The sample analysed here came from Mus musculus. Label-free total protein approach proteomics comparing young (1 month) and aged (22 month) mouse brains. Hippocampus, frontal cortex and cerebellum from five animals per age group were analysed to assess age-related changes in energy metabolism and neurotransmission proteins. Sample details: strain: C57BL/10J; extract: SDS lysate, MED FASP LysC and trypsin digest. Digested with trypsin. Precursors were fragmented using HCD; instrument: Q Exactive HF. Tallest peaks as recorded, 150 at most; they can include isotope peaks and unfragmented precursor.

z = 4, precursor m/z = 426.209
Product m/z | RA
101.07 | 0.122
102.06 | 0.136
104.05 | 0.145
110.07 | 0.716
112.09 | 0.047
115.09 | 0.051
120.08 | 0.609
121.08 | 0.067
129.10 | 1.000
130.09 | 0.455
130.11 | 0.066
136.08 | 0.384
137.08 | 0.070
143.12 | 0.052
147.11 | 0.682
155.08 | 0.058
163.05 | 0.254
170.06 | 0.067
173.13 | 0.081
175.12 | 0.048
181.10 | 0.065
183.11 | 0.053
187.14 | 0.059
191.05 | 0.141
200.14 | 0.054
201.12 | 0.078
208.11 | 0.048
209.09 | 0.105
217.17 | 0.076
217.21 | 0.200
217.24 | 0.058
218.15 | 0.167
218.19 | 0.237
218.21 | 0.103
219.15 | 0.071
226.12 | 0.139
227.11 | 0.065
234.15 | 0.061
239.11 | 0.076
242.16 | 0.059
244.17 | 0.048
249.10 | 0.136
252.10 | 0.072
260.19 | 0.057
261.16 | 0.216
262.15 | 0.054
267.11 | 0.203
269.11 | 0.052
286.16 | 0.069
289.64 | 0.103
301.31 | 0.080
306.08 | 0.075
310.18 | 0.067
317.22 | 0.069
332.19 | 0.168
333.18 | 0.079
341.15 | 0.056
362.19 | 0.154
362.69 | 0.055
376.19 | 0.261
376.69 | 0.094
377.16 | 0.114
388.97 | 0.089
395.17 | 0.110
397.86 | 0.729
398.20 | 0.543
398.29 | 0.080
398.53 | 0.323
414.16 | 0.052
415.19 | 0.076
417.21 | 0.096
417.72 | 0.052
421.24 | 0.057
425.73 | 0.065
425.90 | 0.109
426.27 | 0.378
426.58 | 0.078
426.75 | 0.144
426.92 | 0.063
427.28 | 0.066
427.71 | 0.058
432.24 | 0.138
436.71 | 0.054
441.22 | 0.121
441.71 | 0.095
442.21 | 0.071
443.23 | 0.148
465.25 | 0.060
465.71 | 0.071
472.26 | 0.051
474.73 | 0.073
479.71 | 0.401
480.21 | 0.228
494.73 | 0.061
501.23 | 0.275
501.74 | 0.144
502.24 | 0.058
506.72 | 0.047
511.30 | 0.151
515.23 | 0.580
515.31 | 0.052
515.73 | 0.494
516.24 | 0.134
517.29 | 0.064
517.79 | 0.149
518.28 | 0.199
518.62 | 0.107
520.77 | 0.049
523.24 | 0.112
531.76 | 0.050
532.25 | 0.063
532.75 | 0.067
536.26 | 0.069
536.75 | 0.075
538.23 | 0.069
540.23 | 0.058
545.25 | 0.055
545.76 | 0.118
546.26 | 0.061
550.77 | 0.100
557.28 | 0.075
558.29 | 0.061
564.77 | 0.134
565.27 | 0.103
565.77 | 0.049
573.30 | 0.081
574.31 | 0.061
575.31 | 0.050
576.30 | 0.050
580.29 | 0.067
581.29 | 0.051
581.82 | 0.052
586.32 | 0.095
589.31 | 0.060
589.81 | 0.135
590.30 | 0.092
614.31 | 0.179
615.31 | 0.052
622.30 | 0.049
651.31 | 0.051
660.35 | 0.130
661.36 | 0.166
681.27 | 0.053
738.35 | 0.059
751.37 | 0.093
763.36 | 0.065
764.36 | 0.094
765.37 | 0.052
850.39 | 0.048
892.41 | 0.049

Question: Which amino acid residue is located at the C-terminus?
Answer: The residue is lysine (K).

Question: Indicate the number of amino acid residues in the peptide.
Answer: Its length is 14 residues.

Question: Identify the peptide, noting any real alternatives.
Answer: HEQMFREAVNQANK
ID confidence: 99%

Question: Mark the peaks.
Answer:
m/z 147.11: y1
m/z 261.16: y2
m/z 332.19: y3
m/z 267.11: b2
m/z 395.17: b3
m/z 415.19: b6^2
m/z 479.71: b7^2
m/z 515.23: b8^2
m/z 564.77: b9^2
m/z 129.10: y1-H2O
m/z 130.09: y1-NH3
m/z 443.23: y4-NH3
m/z 580.29: y10-NH3^2
m/z 249.10: b2-H2O
m/z 377.16: b3-H2O
m/z 506.72: b8-NH3^2
m/z 239.11: a2
m/z 101.07: imm Q
m/z 102.06: imm E
m/z 104.05: imm M
m/z 110.07: imm H
m/z 112.09: imm R-NH3
m/z 120.08: imm F
m/z 121.08: imm F isotope
m/z 130.11: y1-H2O isotope
m/z 480.21: b7^2 isotope
m/z 515.73: b8^2 isotope
m/z 516.24: b8^2 2nd isotope
m/z 565.27: b9^2 isotope
m/z 565.77: b9^2 2nd isotope

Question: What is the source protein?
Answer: Glutamate receptor ionotropic, NMDA 1 (Grin1, P35438), residues 38 to 51.